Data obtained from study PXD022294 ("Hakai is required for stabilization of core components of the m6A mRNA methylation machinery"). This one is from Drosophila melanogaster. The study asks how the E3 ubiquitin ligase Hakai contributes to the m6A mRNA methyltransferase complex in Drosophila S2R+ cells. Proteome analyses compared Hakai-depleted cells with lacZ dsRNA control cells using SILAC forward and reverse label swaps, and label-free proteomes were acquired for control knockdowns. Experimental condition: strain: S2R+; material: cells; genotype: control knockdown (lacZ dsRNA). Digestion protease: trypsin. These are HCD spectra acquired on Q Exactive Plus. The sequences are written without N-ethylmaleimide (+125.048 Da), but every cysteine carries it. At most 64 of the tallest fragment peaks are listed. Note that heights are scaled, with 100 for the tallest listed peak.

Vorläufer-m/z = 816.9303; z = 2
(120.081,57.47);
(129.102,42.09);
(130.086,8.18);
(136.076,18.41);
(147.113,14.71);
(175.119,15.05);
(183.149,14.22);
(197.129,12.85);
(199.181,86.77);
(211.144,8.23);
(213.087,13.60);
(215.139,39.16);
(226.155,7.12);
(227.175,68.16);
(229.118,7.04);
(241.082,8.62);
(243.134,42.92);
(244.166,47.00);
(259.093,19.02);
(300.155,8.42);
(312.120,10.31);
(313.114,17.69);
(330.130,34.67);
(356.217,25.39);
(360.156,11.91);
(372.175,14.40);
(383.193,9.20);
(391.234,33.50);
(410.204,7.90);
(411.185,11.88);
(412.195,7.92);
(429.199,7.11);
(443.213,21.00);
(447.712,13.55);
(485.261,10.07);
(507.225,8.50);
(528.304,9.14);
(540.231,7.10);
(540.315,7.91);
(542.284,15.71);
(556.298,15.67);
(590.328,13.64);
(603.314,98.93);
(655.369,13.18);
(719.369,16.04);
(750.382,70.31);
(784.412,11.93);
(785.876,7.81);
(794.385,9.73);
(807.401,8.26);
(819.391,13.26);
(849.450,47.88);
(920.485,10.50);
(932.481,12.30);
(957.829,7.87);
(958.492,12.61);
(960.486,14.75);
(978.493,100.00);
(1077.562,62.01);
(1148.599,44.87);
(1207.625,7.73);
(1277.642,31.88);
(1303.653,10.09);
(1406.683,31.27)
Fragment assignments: 147.11 = y1 +K, 244.17 = y2 +P, 391.23 = y3 +F, 603.31 = y5 +PD, 750.38 = y6 +F, 849.45 = y7 +V, 978.49 = y8 +E, 1077.56 = y9 +V, 1148.60 = y10 +A, 1277.64 = y11 +E, 1406.68 = y12 +E, 227.18 = b2 +LL, 356.22 = b3 +E, 485.26 = b4 +E, 556.30 = b5 +A, 655.37 = b6 +V, 784.41 = b7 +E, 129.10 = y1-H2O, 130.09 = y1-NH3, 226.16 = y2-H2O, 960.49 = y8-H2O, 199.18 = a2, 528.30 = a5, 213.09 = int(PD), 215.14 = int(LE-CO), 229.12 = int(VE), 241.08 = int(EE-H2O), 243.13 = int(LE), 259.09 = int(EE), 300.16 = int(EAV), 312.12 = int(EEA-H2O), 330.13 = int(EEA), 360.16 = int(FPD), 372.18 = int(LEE), 429.20 = int(EEAV), 443.21 = int(LEEA), 507.23 = int(FPDF), 120.08 = imm(F)
Proposed sequence: LLEEAVEVFPDFPK
Estimated confidence: 99%
Alternatives: nothing close
Mods: none; Molecular formula: C78H117N15O23; Error: +0.8 ppm; Bonds covered: 11 of 13; Source protein: Pre-mRNA-processing factor 6 (Prp6, Q9VVU6); Location: 687-700; Precursor neutral mass: 1631.846 Da; Residues whose order the peaks leave open: P10-D11